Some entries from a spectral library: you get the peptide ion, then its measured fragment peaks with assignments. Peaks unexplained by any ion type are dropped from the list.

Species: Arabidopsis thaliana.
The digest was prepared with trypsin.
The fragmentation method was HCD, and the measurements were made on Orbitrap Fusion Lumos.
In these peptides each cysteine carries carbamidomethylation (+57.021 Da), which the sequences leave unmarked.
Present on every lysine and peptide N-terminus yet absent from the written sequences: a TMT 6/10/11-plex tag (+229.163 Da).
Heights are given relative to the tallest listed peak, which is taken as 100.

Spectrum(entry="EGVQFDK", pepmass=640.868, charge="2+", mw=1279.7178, peaks=[
    (230.17,100,"tag ion"),
    (376.28,84,"y1"),
    (905.46,54,"b6"),
    (359.21,37,"b1"),
    (922.52,35,"y6"),
    (515.30,25,"b3"),
    (643.36,23,"b4"),
    (631.87,23,"parent-H2O++"),
    (766.43,22,"y4"),
    (416.23,20,"b2"),
    (632.36,18,"parent-NH3++"),
    (638.37,17,"y3"),
    (331.22,12,"a1"),
    (487.31,11,"a3"),
    (790.43,10,"b5"),
    (762.44,9,"a5"),
    (491.30,8,"y2"),
    (615.37,7,"a4"),
    (749.41,6,"y4-NH3"),
    (865.49,6,"y5")
])
Probability correct: 99%

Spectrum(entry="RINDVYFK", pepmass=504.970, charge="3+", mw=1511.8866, peaks=[
    (364.72,100,"b4++"),
    (523.34,42,"y2"),
    (686.41,36,"y3"),
    (376.28,35,"y1"),
    (711.40,29,"b4-NH3"),
    (136.08,22,"immonium Y"),
    (785.48,22,"y4"),
    (230.17,17,"tag ion"),
    (728.43,16,"b4"),
    (414.25,10,"b5++"),
    (810.47,10,"b5-NH3"),
    (495.78,10,"b6++"),
    (990.56,8,"b6"),
    (827.49,7,"b5"),
    (356.20,6,"b4-NH3++"),
    (120.08,6,"immonium F"),
    (482.33,5,"b2-NH3"),
    (596.37,5,"b3-NH3"),
    (569.32,4,"b7++"),
    (307.20,4,"b3++"),
    (499.30,3,"parent-H2O+++ M+1"),
    (669.38,3,"y3-NH3"),
    (962.56,3,"a6"),
    (1109.63,3,"y7-H2O"),
    (1137.62,3,"b7"),
    (498.97,3,"parent-H2O+++"),
    (973.53,2,"b6-NH3"),
    (343.71,2,"y3++"),
    (262.18,2,"y2++"),
    (193.64,2,"b1++")
])
Probability correct: 99%

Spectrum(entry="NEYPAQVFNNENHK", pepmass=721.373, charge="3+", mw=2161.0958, peaks=[
    (636.32,100,"b3"),
    (230.17,89,"tag ion"),
    (376.28,71,"y1"),
    (932.47,68,"b6"),
    (804.41,49,"b5"),
    (473.26,40,"b2"),
    (1031.54,32,"b7"),
    (513.34,30,"y2"),
    (297.16,25,"internal PAQ"),
    (984.51,22,"y6"),
    (1131.58,21,"y7"),
    (627.38,21,"y3"),
    (257.17,17,"y2++"),
    (120.08,16,"immonium F"),
    (870.47,14,"y5"),
    (715.70,14,"parent-NH3+++"),
    (904.48,14,"a6"),
    (756.42,12,"y4"),
    (110.07,12,"immonium H"),
    (344.22,11,"b1"),
    (967.48,10,"y6-NH3"),
    (492.76,9,"y6++"),
    (136.08,9,"immonium Y"),
    (1178.61,9,"b8"),
    (776.42,8,"a5"),
    (608.33,7,"a3"),
    (1292.65,7,"b9"),
    (1230.65,7,"y8"),
    (1114.56,7,"y7-NH3"),
    (566.29,6,"y7++"),
    (1213.63,6,"y8-NH3"),
    (733.38,5,"b4")
])
Probability correct: 99%

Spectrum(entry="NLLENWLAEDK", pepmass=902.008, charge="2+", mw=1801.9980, peaks=[
    (230.17,100,"tag ion"),
    (376.28,85,"y1"),
    (457.30,45,"b2"),
    (344.21,39,"b1"),
    (570.38,36,"b3"),
    (699.42,29,"b4"),
    (813.47,27,"b5"),
    (691.38,25,"y4"),
    (999.55,23,"b6"),
    (681.42,20,"b4-H2O"),
    (893.49,20,"parent-NH3++"),
    (1112.63,19,"b7"),
    (1233.63,17,"y8"),
    (796.44,16,"b5-NH3"),
    (990.55,15,"y6"),
    (620.35,15,"y3"),
    (429.30,14,"a2"),
    (1346.72,14,"y9"),
    (491.30,13,"y2"),
    (1104.59,11,"y7"),
    (804.46,11,"y5"),
    (1427.74,9,"b10"),
    (1312.72,8,"b9"),
    (1183.66,7,"b8")
])
Probability correct: 99%

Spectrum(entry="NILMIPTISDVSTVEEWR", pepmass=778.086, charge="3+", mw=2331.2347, peaks=[
    (701.42,100,"b4"),
    (814.51,86,"b5"),
    (570.38,48,"b3"),
    (906.43,47,"y7"),
    (1207.56,35,"y10"),
    (1005.50,21,"y8"),
    (361.20,19,"y2"),
    (1120.53,17,"y9"),
    (819.40,17,"y6"),
    (457.30,16,"b2"),
    (181.10,15,"internal PT-H2O"),
    (994.60,14,"b7-H2O"),
    (619.28,12,"y4"),
    (199.11,12,"internal PT"),
    (1012.61,10,"b7"),
    (1518.74,10,"y13"),
    (718.35,9,"y5"),
    (514.25,9,"internal PTISD"),
    (175.12,8,"y1"),
    (171.11,8,"internal PT-CO"),
    (294.18,8,"internal IPT-H2O"),
    (344.21,7,"b1"),
    (490.24,7,"y3"),
    (1320.64,6,"y11"),
    (1421.69,6,"y12"),
    (230.17,5,"tag ion"),
    (786.51,5,"a5"),
    (159.09,5,"immonium W"),
    (259.09,5,"internal EE"),
    (673.43,4,"a4"),
    (1500.73,4,"y13-H2O"),
    (429.30,4,"a2"),
    (399.22,3,"internal PTIS"),
    (344.17,3,"y2-NH3"),
    (1327.75,3,"b10"),
    (201.12,3,"internal IS"),
    (1189.55,3,"y10-H2O"),
    (312.19,3,"internal IPT"),
    (187.11,2,"internal VS"),
    (987.49,2,"y8-H2O"),
    (316.15,2,"internal ISD"),
    (302.13,2,"internal SDV"),
    (158.09,2,"y1-NH3"),
    (1125.69,2,"b8")
])
Probability correct: 99%